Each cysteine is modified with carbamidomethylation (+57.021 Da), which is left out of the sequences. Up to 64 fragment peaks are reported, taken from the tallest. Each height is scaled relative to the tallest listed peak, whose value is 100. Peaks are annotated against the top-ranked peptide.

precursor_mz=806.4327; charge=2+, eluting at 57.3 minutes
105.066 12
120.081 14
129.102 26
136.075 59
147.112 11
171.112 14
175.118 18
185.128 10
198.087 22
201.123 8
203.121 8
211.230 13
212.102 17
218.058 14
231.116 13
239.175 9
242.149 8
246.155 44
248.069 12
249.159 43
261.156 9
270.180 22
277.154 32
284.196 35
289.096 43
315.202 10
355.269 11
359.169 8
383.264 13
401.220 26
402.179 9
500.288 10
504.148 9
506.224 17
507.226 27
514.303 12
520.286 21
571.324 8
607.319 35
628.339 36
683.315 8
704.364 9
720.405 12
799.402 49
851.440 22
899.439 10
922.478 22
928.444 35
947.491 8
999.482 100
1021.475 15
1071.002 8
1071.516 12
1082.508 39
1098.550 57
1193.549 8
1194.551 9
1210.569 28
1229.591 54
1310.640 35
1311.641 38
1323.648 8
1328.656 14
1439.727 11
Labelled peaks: none
Suggested sequence: none found

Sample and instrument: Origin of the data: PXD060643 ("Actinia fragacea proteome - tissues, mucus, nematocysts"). The sample derives from Actinia fragacea. Recorded for this sample: material: nematocysts; extract: SDT buffer protein extract, trypsin digest. Proteins were proteolysed with trypsin. Instrument: Q Exactive HF.